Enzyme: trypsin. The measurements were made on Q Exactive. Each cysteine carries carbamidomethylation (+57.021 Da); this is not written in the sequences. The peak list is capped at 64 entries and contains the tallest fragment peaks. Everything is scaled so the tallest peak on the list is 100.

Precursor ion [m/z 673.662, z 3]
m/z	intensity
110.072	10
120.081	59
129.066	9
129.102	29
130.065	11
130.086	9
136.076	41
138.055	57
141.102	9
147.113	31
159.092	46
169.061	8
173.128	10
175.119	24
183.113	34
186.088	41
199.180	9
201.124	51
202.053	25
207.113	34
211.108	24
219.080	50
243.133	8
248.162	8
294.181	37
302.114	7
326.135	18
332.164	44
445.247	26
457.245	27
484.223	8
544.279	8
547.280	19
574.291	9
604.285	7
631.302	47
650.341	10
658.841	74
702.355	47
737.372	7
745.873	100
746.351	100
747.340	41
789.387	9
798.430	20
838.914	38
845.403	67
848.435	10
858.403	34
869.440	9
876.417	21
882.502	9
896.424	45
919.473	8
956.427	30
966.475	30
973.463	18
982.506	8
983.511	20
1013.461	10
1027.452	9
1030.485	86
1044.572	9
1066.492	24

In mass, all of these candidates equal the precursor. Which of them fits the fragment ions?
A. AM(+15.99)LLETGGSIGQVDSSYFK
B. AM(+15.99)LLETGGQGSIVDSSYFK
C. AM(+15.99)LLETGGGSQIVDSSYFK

A (AM(+15.99)LLETGGSIGQVDSSYFK). Matches among the b and y ions: 14 for A, 11 for B and 11 for C.

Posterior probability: 0.99
Annotation: {"y1": 147.113, "y2": 294.181, "y3": 457.245, "y4": 544.279, "y5": 631.302, "y7": 845.403, "y8": 973.463, "y9": 1030.485, "b2": 219.080, "b3": 332.164, "b4": 445.247, "b5": 574.291, "b8": 789.387, "b9": 876.417, "y1-H2O": 129.102, "y1-NH3": 130.086, "y9-NH3": 1013.461, "b9-H2O": 858.403, "Imm-F": 120.081, "Imm-Y": 136.076}